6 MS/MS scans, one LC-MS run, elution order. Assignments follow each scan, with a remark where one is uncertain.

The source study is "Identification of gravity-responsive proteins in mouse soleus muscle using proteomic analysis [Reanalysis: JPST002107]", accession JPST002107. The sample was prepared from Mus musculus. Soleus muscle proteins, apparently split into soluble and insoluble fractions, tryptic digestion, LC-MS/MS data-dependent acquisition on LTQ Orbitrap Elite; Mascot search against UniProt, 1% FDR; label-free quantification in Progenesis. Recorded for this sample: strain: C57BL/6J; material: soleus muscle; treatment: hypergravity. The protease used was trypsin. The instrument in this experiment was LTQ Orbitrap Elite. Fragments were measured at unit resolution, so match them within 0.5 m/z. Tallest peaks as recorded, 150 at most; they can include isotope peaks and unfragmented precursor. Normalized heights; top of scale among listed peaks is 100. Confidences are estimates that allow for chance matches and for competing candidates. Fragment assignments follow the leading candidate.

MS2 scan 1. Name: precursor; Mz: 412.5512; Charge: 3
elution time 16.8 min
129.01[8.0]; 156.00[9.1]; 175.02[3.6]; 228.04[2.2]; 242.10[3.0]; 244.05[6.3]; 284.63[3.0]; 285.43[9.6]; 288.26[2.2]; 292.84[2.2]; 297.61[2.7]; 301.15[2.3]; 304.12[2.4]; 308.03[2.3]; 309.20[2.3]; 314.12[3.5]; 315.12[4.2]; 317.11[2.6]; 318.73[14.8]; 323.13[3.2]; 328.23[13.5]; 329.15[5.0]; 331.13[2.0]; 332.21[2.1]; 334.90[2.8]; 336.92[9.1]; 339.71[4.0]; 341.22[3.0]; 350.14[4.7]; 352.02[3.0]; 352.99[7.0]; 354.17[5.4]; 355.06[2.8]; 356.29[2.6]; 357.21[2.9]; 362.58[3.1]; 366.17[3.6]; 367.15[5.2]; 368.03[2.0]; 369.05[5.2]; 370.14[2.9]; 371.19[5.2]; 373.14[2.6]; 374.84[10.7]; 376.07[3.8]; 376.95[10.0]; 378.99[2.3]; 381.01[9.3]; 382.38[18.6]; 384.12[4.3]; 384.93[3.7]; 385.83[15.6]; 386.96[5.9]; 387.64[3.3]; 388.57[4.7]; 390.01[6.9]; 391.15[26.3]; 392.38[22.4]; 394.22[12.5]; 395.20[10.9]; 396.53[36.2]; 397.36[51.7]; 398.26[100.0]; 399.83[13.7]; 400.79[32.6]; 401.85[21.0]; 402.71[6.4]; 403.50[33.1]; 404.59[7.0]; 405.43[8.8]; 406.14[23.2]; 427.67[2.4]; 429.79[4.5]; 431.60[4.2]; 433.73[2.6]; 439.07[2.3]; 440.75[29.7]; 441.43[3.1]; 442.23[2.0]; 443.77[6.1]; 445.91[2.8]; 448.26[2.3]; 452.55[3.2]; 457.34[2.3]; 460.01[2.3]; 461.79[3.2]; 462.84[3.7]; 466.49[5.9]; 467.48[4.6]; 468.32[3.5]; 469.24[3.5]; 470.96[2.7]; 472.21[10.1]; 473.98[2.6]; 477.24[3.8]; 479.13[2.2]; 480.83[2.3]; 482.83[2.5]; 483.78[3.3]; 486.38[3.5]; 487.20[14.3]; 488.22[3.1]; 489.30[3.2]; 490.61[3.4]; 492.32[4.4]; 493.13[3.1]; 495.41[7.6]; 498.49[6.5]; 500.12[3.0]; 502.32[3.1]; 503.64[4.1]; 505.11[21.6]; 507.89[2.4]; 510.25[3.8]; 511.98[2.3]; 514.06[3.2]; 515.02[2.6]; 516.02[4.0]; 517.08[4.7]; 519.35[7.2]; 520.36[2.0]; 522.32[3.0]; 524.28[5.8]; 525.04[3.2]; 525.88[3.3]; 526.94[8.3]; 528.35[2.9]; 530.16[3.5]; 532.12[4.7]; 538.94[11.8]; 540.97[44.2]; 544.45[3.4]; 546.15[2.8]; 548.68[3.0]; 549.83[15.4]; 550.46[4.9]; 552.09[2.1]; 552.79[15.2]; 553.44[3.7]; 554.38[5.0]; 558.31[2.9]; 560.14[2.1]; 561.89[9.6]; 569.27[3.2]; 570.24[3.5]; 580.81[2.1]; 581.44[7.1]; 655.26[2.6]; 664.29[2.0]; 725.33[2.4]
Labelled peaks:
mz,ion
540.97,b(11)++
440.75,y(9)++
505.11,y(10)++
487.20,y(4)+
328.23,y(6)++ or a(3)+
472.21,b(10)++
156.00,y(1)+
350.14,y(3)+
488.22,y(4)+ iso1
655.26,y(6)+
Proposed sequence: (carb)-ALKGPAPAHGHH [0.75]
Observed mass: 1234.632 Da

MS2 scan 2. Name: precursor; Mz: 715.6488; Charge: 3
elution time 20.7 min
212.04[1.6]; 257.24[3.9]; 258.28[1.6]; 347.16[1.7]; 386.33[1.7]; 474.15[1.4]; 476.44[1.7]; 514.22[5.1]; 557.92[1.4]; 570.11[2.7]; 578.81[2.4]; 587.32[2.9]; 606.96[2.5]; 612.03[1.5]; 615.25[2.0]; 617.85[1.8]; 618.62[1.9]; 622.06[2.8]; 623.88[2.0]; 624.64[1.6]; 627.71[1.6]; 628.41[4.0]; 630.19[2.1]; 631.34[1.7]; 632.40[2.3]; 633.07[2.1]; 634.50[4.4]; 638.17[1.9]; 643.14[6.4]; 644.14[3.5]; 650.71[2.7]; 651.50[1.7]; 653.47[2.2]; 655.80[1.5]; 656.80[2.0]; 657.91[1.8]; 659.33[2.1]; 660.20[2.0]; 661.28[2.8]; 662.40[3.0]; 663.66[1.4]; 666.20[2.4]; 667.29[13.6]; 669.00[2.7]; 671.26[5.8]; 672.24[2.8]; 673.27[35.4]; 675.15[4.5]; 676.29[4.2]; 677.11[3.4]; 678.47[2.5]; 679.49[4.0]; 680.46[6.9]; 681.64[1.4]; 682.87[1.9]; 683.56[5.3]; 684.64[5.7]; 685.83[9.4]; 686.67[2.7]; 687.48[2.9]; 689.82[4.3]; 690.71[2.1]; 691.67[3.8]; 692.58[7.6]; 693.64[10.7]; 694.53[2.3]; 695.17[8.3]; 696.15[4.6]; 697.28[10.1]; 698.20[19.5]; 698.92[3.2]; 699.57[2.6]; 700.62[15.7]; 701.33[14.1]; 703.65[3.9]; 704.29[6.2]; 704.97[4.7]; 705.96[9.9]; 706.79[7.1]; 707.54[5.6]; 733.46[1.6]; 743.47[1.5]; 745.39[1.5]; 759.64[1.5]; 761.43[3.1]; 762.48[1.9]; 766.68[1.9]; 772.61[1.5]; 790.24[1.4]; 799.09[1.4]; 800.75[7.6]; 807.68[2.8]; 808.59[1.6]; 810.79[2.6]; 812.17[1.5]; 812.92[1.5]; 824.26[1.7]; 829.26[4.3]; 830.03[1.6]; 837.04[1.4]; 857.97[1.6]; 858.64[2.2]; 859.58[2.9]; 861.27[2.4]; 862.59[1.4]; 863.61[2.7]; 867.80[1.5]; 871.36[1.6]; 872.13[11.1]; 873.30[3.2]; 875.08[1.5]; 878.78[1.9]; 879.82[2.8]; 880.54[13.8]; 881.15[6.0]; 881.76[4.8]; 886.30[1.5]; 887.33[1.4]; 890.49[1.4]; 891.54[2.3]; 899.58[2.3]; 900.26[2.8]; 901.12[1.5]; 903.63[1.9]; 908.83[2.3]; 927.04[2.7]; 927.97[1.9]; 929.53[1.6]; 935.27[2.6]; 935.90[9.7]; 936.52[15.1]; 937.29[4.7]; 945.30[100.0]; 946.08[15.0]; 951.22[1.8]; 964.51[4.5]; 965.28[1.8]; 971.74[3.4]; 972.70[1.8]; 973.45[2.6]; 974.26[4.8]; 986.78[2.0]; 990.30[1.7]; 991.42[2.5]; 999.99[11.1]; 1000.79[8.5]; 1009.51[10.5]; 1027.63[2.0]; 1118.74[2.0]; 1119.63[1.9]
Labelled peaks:
mz,ion
945.30,y(14)++
880.54,y(13)++
667.29,b(15)+++
999.99,b(15)++
1009.51,y(8)-H2O+
257.24,b(2)+
761.43,y(6)+
861.27,b(6)+
632.40,y(5)+
762.48,y(6)+ iso1
Proposed sequence: AK(cam)EC(cam)WEQEHEEREAEK [0.40]; or (cam)-AKEC(cam)WEQEHEEREAEK [0.30]
Observed mass: 2143.925 Da

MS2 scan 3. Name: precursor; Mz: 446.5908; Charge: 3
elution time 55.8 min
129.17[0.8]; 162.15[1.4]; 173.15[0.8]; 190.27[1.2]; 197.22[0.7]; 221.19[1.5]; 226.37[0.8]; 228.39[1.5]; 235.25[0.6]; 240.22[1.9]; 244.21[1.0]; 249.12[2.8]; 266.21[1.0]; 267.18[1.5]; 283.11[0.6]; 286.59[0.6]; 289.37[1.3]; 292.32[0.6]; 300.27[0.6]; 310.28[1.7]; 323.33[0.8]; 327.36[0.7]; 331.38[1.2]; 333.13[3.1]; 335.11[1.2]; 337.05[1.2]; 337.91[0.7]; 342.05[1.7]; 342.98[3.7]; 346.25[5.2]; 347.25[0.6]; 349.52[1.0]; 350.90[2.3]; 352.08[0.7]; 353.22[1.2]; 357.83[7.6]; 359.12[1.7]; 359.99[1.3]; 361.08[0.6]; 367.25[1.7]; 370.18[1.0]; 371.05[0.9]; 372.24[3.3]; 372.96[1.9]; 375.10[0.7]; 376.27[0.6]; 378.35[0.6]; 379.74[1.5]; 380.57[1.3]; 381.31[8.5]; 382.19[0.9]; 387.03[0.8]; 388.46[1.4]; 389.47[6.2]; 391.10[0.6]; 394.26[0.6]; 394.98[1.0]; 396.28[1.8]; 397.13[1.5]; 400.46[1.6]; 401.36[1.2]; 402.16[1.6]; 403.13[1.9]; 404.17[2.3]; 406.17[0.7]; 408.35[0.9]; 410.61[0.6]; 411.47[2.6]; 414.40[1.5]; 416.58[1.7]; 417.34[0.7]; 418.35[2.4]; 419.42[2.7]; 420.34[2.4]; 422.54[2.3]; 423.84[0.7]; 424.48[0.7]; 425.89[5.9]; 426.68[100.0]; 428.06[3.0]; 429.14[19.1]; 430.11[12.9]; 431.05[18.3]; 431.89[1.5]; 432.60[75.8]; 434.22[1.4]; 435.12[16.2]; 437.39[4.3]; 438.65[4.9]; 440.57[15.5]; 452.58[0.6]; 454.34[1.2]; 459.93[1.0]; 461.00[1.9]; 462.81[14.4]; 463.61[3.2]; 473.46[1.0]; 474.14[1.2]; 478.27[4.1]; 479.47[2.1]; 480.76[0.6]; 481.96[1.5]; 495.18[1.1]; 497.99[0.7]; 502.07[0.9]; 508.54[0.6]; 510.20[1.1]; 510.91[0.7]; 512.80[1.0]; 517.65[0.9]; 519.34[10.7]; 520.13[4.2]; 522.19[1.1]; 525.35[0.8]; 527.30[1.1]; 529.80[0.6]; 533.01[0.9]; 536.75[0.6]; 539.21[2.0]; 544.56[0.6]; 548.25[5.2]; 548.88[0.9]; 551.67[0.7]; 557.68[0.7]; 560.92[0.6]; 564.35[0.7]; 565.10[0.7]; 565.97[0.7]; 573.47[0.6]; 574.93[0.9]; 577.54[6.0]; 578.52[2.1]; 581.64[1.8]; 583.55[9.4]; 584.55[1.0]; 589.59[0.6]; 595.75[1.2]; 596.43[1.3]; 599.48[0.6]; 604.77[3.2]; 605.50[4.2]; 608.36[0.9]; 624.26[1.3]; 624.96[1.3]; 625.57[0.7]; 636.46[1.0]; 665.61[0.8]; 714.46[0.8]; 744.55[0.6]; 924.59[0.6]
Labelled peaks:
mz,ion
431.05,b(7)++
440.57,precursor-H2O+++
462.81,y(8)++
519.34,y(9)++
381.31,b(6)++
357.83,y(6)++
478.27,y(4)+
604.77,y(10)++
Proposed sequence: EK(carb)IPLHVFSPK [0.35]; or (carb)-EKIPLHVFSPK [0.35]
Observed mass: 1336.751 Da

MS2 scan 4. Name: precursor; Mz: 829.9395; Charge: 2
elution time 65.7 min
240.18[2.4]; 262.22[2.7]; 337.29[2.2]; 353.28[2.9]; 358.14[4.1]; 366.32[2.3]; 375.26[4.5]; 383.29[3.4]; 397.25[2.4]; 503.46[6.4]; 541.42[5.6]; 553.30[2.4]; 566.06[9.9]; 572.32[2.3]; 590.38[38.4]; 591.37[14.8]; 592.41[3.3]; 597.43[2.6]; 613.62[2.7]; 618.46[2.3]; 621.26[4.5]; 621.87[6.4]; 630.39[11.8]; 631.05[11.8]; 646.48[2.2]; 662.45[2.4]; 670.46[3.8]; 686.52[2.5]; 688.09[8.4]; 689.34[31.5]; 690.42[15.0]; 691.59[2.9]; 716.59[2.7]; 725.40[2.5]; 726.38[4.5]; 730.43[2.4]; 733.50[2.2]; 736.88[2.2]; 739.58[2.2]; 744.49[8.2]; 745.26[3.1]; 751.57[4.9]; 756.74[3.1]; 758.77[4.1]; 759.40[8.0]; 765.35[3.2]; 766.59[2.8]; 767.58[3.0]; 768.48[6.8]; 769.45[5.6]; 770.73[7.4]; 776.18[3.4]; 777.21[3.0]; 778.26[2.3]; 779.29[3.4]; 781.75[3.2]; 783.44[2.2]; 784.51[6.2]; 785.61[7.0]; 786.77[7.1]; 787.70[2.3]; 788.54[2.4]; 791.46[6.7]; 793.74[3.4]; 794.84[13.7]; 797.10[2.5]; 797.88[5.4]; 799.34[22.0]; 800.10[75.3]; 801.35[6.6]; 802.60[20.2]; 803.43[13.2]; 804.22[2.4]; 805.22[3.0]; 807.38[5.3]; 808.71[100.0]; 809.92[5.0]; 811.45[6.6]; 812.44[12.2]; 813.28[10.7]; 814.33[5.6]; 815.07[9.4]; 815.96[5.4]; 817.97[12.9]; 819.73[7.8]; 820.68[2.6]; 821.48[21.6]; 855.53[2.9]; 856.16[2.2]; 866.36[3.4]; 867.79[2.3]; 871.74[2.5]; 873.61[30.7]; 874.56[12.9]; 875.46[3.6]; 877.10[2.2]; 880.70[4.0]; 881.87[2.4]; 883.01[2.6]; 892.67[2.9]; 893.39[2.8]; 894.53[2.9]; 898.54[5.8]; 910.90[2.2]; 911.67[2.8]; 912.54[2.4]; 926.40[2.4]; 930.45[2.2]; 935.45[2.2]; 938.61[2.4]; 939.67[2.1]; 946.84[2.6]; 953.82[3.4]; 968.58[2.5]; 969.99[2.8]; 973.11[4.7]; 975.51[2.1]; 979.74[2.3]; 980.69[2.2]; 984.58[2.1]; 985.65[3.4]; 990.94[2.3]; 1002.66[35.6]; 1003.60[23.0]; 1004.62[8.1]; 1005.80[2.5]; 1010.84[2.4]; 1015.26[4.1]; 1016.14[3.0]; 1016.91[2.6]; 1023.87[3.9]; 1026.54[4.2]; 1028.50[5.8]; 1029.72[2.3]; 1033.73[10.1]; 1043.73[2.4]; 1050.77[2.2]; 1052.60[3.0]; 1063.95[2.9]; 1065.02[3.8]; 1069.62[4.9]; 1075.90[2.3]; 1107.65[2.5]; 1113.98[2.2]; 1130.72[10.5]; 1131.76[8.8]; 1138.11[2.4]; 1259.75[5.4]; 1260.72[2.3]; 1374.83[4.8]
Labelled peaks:
mz,ion
590.38,y(5)+
1002.66,y(9)+
689.34,y(6)+
873.61,y(8)+
1003.60,y(9)+ iso1
802.60,y(7)+
690.42,y(6)+ iso1
591.37,y(5)+ iso1
803.43,y(7)+ iso1
874.56,y(8)+ iso1
630.39,y(11)++
1130.72,y(10)+
566.06,y(10)++
1131.76,y(10)+ iso1
688.09,y(12)++
744.49,y(13)++
768.48,b(6)-H2O+
784.51,y(7)-H2O+
1259.75,y(11)+
1069.62,b(9)+
1374.83,y(12)+
375.26,y(3)+
383.29,b(3)-NH3+
1052.60,b(9)-NH3+
855.53,y(8)-H2O+
262.22,y(2)+
1260.72,y(11)+ iso1
984.58,y(9)-H2O+
Proposed sequence: (carb)-QLDEKEALVSQLSR [0.85]
PTMs: carbamylation on the N-terminus; Share of listed intensity explained: 33%; Cleavages seen: 11 of 13; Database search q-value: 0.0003; Observed mass: 1657.864 Da; Order not shown by the fragments: S10-Q11, S13-R14

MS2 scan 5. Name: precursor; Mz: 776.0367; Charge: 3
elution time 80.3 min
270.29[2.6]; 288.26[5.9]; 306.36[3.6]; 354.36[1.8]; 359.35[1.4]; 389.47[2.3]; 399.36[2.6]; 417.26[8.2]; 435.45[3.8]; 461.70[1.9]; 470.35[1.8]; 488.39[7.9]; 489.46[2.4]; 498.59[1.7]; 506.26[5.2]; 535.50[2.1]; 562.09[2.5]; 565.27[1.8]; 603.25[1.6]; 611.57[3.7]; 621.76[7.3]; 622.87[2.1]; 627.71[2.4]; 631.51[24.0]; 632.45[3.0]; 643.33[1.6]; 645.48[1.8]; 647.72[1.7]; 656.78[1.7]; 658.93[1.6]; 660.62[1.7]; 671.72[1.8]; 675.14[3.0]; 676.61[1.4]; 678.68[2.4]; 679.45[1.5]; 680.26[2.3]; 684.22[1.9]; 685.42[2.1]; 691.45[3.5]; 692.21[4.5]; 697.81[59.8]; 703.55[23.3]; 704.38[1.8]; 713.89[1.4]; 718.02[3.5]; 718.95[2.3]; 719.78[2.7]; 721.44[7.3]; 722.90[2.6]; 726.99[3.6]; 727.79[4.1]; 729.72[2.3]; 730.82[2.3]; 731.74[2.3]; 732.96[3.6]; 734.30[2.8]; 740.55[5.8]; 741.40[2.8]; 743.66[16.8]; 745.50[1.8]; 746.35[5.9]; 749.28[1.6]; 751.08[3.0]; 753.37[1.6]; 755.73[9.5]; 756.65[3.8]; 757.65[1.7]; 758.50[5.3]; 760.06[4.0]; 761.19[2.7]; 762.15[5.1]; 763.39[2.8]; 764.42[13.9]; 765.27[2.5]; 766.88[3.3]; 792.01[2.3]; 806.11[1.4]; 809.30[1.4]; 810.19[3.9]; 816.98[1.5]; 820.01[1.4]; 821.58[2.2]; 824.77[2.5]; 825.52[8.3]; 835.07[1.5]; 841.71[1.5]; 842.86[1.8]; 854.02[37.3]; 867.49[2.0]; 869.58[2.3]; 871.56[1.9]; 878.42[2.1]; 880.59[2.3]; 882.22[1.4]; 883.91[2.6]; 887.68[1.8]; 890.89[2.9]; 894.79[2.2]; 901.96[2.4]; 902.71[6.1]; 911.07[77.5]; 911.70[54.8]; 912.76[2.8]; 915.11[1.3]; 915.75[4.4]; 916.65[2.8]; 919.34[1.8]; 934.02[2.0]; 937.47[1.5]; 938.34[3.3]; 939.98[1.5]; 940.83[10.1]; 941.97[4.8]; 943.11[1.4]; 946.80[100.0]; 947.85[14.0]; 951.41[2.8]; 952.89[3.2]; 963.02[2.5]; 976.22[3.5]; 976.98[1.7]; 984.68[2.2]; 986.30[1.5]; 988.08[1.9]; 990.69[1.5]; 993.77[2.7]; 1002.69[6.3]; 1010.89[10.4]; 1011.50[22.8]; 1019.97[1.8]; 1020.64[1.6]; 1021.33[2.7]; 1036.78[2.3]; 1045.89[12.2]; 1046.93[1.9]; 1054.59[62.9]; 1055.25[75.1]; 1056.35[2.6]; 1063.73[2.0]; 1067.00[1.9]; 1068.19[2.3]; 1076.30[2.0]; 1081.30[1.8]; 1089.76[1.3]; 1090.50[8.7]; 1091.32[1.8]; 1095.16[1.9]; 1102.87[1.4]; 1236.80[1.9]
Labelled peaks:
mz,ion
946.80,y(16)++
911.07,y(15)++
1054.59,y(18)++
854.02,y(14)++
631.51,y(16)+++
703.55,y(18)+++
743.66,y(12)++
1045.89,y(18)-H2O++ or y(18)-NH3++
1010.89,y(17)++ or b(18)-H2O++
1090.50,y(19)++
825.52,y(13)++
417.26,y(3)+
506.26,b(5)+
Proposed sequence: FASEANGYQ(deam)DNIARLEEEIR [0.65]; or FASEANGYQDN(deam)IARLEEEIR [0.15]; or FASEAN(deam)GYQDNIARLEEEIR [0.10]
Observed mass: 2325.088 Da

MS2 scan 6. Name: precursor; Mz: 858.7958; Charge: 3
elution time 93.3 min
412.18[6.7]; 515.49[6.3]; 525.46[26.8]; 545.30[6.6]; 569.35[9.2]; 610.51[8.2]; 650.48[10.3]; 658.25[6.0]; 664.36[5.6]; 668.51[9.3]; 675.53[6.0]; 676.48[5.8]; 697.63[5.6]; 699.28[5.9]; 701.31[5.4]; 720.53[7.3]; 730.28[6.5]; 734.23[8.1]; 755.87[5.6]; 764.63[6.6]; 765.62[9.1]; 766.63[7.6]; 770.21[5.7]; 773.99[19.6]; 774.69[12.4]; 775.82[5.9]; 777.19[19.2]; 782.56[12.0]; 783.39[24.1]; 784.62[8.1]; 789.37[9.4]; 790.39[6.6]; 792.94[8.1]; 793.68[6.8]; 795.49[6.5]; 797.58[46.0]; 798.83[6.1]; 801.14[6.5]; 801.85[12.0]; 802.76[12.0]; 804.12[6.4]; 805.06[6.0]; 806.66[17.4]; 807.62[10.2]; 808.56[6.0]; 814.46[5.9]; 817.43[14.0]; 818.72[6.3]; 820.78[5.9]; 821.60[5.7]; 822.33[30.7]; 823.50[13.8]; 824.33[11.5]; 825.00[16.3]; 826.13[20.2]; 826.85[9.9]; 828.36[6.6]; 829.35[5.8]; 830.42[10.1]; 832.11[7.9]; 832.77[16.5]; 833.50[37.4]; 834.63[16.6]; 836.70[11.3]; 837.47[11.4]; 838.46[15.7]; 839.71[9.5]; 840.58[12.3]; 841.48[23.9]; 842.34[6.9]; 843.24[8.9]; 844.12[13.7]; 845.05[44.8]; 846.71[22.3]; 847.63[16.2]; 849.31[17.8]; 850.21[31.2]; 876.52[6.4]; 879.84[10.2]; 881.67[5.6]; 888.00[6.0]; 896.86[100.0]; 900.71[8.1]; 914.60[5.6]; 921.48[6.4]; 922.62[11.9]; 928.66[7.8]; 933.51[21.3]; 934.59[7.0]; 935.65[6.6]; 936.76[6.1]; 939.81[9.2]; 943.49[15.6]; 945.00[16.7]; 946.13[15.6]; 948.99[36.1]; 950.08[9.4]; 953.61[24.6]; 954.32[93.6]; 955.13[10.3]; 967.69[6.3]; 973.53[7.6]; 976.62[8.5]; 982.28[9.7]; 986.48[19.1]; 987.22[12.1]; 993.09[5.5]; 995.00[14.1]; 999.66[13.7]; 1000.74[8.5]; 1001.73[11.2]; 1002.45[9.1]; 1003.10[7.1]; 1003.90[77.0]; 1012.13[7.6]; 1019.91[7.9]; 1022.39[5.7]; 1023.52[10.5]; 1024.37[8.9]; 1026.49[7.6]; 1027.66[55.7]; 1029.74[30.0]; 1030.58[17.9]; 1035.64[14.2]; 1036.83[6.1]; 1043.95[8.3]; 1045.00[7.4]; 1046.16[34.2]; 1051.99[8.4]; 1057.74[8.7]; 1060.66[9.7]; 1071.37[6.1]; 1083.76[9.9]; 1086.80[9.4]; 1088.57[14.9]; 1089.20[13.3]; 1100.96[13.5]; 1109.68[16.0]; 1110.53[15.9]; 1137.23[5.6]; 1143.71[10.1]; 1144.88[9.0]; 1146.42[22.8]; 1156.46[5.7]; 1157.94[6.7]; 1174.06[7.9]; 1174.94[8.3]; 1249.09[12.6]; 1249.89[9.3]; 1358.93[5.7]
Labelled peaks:
mz,ion
896.86,y(17)++
954.32,y(18)++
1003.90,y(19)++
783.39,b(8)+
1146.42,y(22)++
773.99,y(14)++
1088.57,y(21)++
840.58,b(9)+
668.51,b(7)+
569.35,b(6)+
Proposed sequence: GLLDGLVN(deam)GSTPMVGIPEPPRLQGR [0.85]
PTMs: deamidation on N8; Share of listed intensity explained: 19%; Cleavages seen: 7 of 24; Observed mass: 2573.366 Da; Order not shown by the fragments: G1-L3, G5-L6, S10-T11, P12-R25